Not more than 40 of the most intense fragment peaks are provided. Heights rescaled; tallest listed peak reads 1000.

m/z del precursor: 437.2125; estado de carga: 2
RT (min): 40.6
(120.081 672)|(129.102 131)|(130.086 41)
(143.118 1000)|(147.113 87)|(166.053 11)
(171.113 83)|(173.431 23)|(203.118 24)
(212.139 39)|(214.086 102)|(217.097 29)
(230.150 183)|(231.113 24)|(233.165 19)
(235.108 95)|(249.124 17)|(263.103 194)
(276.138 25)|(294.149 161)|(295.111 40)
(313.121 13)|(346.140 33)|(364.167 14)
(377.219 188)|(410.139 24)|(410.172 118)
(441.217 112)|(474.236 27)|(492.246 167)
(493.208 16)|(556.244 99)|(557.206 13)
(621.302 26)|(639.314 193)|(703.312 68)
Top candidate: GLFDFM[Oxidation]K, 0.99
Theoretical neutral mass: 872.4102 Da; Bonds covered: 5 of 6; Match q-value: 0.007; Source protein: Dehydrin (BVRB_007160, A0A0J8B6M2); Residues: 20-26; Precursor neutral mass: 872.410 Da; Order not shown by the fragments: G1-L2
Labelled peaks: 147.113 y1, 294.149 y2, 441.217 y3, 556.244 y4, 703.312 y5, 171.113 b2, 129.102 y1-H2O, 130.086 y1-NH3, 230.150 y2-CH4SO, 276.138 y2-H2O, 377.219 y3-CH4SO, 492.246 y4-CH4SO, 639.314 y5-CH4SO, 143.118 a2, 235.108 internal FD-CO, 263.103 internal FD, 295.111 internal FM[Oxidation], 410.139 internal DFM[Oxidation], 410.172 internal FDF, 557.206 internal FDFM[Oxidation], 120.081 immonium F

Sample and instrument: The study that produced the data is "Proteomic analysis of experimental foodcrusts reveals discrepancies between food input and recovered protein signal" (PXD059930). Salmon, beef fat and beetroot were mixed in 20% steps (21 mixtures), cooked repeatedly in ceramic vessels and the charred foodcrust was sampled after the 1st, 5th and 9th cooking and after 52 days of burial. Proteomics tested how well the recovered proteins reflect the food input. This deposit holds a few food reference runs and a foodcrust run. The peptides result from digestion with trypsin. Recorded with HCD fragmentation (instrument: Orbitrap Fusion).